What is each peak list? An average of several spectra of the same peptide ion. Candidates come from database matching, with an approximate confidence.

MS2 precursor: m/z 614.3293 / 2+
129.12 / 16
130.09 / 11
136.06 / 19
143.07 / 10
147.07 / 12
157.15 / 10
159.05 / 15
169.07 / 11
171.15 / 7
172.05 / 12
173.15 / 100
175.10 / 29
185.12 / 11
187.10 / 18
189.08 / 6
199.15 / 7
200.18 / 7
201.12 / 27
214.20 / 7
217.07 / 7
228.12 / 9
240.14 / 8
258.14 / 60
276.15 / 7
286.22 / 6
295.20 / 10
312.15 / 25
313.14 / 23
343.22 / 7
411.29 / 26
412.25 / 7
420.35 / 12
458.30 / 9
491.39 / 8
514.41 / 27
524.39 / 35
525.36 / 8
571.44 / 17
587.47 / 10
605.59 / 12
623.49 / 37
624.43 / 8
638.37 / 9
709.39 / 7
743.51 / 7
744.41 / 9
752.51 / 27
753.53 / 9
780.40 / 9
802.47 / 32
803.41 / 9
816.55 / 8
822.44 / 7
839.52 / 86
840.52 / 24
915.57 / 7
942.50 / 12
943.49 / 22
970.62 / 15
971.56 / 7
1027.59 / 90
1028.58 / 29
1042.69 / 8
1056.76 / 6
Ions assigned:
a(2): 173.15
y(9): 1027.59
y(7): 839.52
b(3): 258.14
y(5): 623.49
y(4): 524.39
y(1): 175.10
y(9) M+1: 1028.58
y(6): 752.51
b(2): 201.12
y(9)²⁺: 514.41
y(3): 411.29
y(2): 312.15
y(7) M+1: 840.52
y(8): 970.62
y(7)²⁺: 420.35
precursor-H2O²⁺: 605.59
y(2)-NH3: 295.20
y(1)-H2O: 157.15
y(6) M+1: 753.53
b(5)-H2O: 458.30
b(3)-H2O: 240.14
y(5) M+1: 624.43
y(4) M+1: 525.36
y(8) M+1: 971.56
y(7)-NH3: 822.44
y(3) M+1: 412.25
Rank 1: SLGMSEVLVHR
Certainty: 0.99
Modified residues: none; Monoisotopic mass: 1226.6441 Da; Explained intensity: 65%; Bonds covered: 9 of 10; Stretches of unproven order: S1-L2

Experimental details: The biological source of the sample is Zea mays. Fragmentation by HCD. Fragment masses are of low resolution, good to about 0.5 m/z.